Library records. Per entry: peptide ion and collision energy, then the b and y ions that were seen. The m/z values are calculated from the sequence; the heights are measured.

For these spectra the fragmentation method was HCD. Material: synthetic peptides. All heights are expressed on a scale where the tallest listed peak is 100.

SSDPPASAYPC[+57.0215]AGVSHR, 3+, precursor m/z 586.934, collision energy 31
(175.071 m/z, 9) "b2" / (175.119 m/z, 8) "y1" / (249.643 m/z, 1) "y4²⁺" / (278.154 m/z, 5) "y5²⁺" / (290.098 m/z, 12) "b3" / (312.178 m/z, 2) "y2" / (313.672 m/z, 2) "y6²⁺" / (387.151 m/z, 2) "b4" / (399.210 m/z, 17) "y3" / (442.214 m/z, 53) "y8²⁺" /
(498.278 m/z, 7) "y4" / (523.745 m/z, 7) "y9²⁺" / (555.300 m/z, 34) "y5" / (602.780 m/z, 4) "y11²⁺" / (626.337 m/z, 30) "y6" / (638.299 m/z, 4) "y12²⁺" / (686.825 m/z, 39) "y13²⁺" / (713.310 m/z, 9) "b8" / (735.351 m/z, 100) "y14²⁺" / (786.368 m/z, 14) "y7" /
(876.373 m/z, 6) "b9" / (883.420 m/z, 76) "y8" / (973.426 m/z, 2) "b10" / (1046.484 m/z, 13) "y9" / (1117.521 m/z, 2) "y10" / (1204.553 m/z, 6) "y11" / (1275.590 m/z, 2) "y12" / (1372.643 m/z, 4) "y13"

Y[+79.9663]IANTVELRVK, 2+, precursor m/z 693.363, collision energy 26
(147.113 m/z, 11) "y1" / (246.181 m/z, 9) "y2" / (357.121 m/z, 39) "b2" / (402.282 m/z, 19) "y3" / (422.766 m/z, 2) "y7²⁺" / (428.158 m/z, 15) "b3" / (479.788 m/z, 20) "y8²⁺" / (515.306 m/z, 100) "y9²⁺" / (542.201 m/z, 8) "b4" / (570.776 m/z, 2) "b9²⁺" /
(571.848 m/z, 11) "y10²⁺" / (643.249 m/z, 16) "b5" / (644.409 m/z, 51) "y5" / (742.317 m/z, 7) "b6" / (743.477 m/z, 30) "y6" / (844.525 m/z, 35) "y7" / (871.360 m/z, 7) "b7" / (958.568 m/z, 30) "y8" / (984.444 m/z, 3) "b8" / (1029.605 m/z, 33) "y9" /
(1140.545 m/z, 9) "b9" / (1239.613 m/z, 11) "b10"

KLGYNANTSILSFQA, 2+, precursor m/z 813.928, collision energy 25
(218.114 m/z, 100) "y2" / (242.186 m/z, 3) "b2" / (365.182 m/z, 23) "y3" / (452.214 m/z, 12) "y4" / (462.271 m/z, 4) "b4" / (475.241 m/z, 4) "b9²⁺" / (531.783 m/z, 8) "b10²⁺" / (565.298 m/z, 13) "y5" / (588.325 m/z, 11) "b11²⁺" / (631.841 m/z, 15) "b12²⁺" /
(647.351 m/z, 5) "b6" / (705.375 m/z, 10) "b13²⁺" / (761.394 m/z, 7) "b7" / (769.404 m/z, 23) "b14²⁺" / (862.442 m/z, 9) "b8" / (949.474 m/z, 13) "b9" / (1062.558 m/z, 50) "b10" / (1175.642 m/z, 64) "b11" / (1262.674 m/z, 40) "b12" / (1409.742 m/z, 48) "b13"

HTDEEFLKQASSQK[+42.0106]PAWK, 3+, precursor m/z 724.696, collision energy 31
(147.113 m/z, 12) "y1" / (239.114 m/z, 28) "b2" / (333.192 m/z, 26) "y2" / (501.282 m/z, 100) "y4" / (564.770 m/z, 16) "b9²⁺" / (600.288 m/z, 11) "b10²⁺" / (612.226 m/z, 31) "b5" / (707.396 m/z, 9) "y12²⁺" / (759.294 m/z, 53) "b6" / (872.378 m/z, 65) "b7" /
(886.478 m/z, 13) "y7" / (967.486 m/z, 32) "y16²⁺" / (973.510 m/z, 59) "y8" / (1000.473 m/z, 14) "b8" / (1018.010 m/z, 35) "y17²⁺" / (1044.547 m/z, 79) "y9" / (1172.606 m/z, 32) "y10"

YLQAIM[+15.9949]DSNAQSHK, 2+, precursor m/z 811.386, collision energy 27
(147.113 m/z, 4) "y1" / (277.155 m/z, 27) "b2" / (284.172 m/z, 12) "y2" / (371.204 m/z, 22) "y3" / (405.213 m/z, 58) "b3" / (476.250 m/z, 68) "b4" / (499.262 m/z, 10) "y4" / (517.222 m/z, 3) "y9²⁺" / (570.299 m/z, 9) "y5" / (573.764 m/z, 9) "y10²⁺" /
(589.334 m/z, 22) "b5" / (609.283 m/z, 14) "y11²⁺" / (673.312 m/z, 79) "y12²⁺" / (684.342 m/z, 8) "y6" / (729.854 m/z, 25) "y13²⁺" / (736.370 m/z, 7) "b6" / (738.333 m/z, 5) "b13²⁺" / (771.374 m/z, 32) "y7" / (851.397 m/z, 8) "b7" / (886.401 m/z, 41) "y8" /
(938.429 m/z, 2) "b8" / (1033.437 m/z, 100) "y9" / (1052.472 m/z, 2) "b9" / (1123.509 m/z, 5) "b10" / (1146.521 m/z, 57) "y10" / (1217.558 m/z, 67) "y11" / (1251.567 m/z, 4) "b11" / (1338.599 m/z, 2) "b12" / (1345.616 m/z, 18) "y12" / (1475.658 m/z, 4) "b13"

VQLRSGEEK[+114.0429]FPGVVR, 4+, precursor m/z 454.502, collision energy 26
(175.119 m/z, 3) "y1" / (228.134 m/z, 14) "b2" / (264.169 m/z, 38) "y5²⁺" / (274.187 m/z, 4) "y2" / (337.703 m/z, 4) "y6²⁺" / (373.256 m/z, 5) "y3" / (381.204 m/z, 1) "b9³⁺" / (430.226 m/z, 5) "b10³⁺" / (430.277 m/z, 18) "y4" / (450.233 m/z, 4) "b8²⁺" /
(458.772 m/z, 2) "y7²⁺" / (523.293 m/z, 2) "y8²⁺" / (527.330 m/z, 100) "y5" / (529.958 m/z, 14) "y13³⁺" / (571.302 m/z, 4) "b9²⁺" / (572.644 m/z, 10) "y14³⁺" / (587.814 m/z, 2) "y9²⁺" / (644.836 m/z, 3) "b10²⁺" / (674.398 m/z, 11) "y6" / (770.416 m/z, 2) "b7" /
(899.458 m/z, 2) "b8"

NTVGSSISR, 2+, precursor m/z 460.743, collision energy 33
(175.119 m/z, 6) "y1" / (216.098 m/z, 21) "b2" / (262.151 m/z, 3) "y2" / (315.166 m/z, 3) "b3" / (375.235 m/z, 3) "y3" / (462.267 m/z, 7) "y4" / (549.299 m/z, 11) "y5" / (606.321 m/z, 100) "y6" / (705.389 m/z, 52) "y7" / (806.437 m/z, 2) "y8"

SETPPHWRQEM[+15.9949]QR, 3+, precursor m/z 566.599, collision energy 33
(175.119 m/z, 5) "y1" / (217.082 m/z, 51) "b2" / (318.130 m/z, 9) "b3" / (432.211 m/z, 2) "y6²⁺" / (450.213 m/z, 2) "y3" / (525.251 m/z, 8) "y7²⁺" / (593.780 m/z, 12) "y8²⁺" / (642.307 m/z, 56) "y9²⁺" / (690.833 m/z, 100) "y10²⁺" / (741.357 m/z, 46) "y11²⁺" /
(805.878 m/z, 3) "y12²⁺"

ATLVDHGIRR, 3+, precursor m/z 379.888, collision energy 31
(173.092 m/z, 9) "b2" / (175.119 m/z, 19) "y1" / (319.696 m/z, 100) "y5²⁺" / (377.209 m/z, 16) "y6²⁺" / (426.744 m/z, 42) "y7²⁺" / (482.272 m/z, 4) "b9²⁺" / (483.286 m/z, 49) "y8²⁺" / (500.271 m/z, 3) "b5" / (501.326 m/z, 4) "y4" / (533.809 m/z, 13) "y9²⁺"

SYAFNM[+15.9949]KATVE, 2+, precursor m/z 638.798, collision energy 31
(148.060 m/z, 46) "y1" / (247.129 m/z, 40) "y2" / (251.103 m/z, 100) "b2" / (322.140 m/z, 53) "b3" / (348.177 m/z, 2) "y3" / (404.697 m/z, 4) "y7²⁺" / (429.694 m/z, 4) "b7²⁺" / (469.208 m/z, 6) "b4" / (478.231 m/z, 7) "y8²⁺" / (513.750 m/z, 8) "y9²⁺" /
(515.737 m/z, 7) "b9²⁺" / (547.309 m/z, 15) "y5" / (694.344 m/z, 10) "y6" / (730.286 m/z, 3) "b6" / (808.387 m/z, 33) "y7" / (858.381 m/z, 3) "b7" / (929.419 m/z, 8) "b8" / (955.455 m/z, 20) "y8" / (1026.492 m/z, 24) "y9" / (1030.466 m/z, 23) "b9"

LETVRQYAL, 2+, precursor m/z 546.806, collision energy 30
(132.102 m/z, 35) "y1" / (203.139 m/z, 25) "y2" / (243.134 m/z, 80) "b2" / (344.182 m/z, 8) "b3" / (364.208 m/z, 8) "b6²⁺" / (366.202 m/z, 2) "y3" / (445.740 m/z, 7) "b7²⁺" / (481.259 m/z, 6) "b8²⁺" / (599.351 m/z, 5) "b5" / (650.362 m/z, 15) "y5" /
(727.410 m/z, 18) "b6" / (749.430 m/z, 16) "y6" / (850.478 m/z, 100) "y7" / (890.473 m/z, 29) "b7" / (961.510 m/z, 33) "b8" / (979.521 m/z, 21) "y8"

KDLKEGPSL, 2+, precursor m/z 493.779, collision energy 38
(132.102 m/z, 44) "y1" / (219.134 m/z, 31) "y2" / (244.129 m/z, 34) "b2" / (316.187 m/z, 81) "y3" / (357.213 m/z, 62) "b3" / (373.208 m/z, 44) "y4" / (384.716 m/z, 6) "b7²⁺" / (502.251 m/z, 28) "y5" / (614.351 m/z, 6) "b5" / (630.346 m/z, 100) "y6" /
(671.372 m/z, 19) "b6" / (743.430 m/z, 75) "y7" / (855.457 m/z, 9) "b8" / (858.457 m/z, 100) "y8"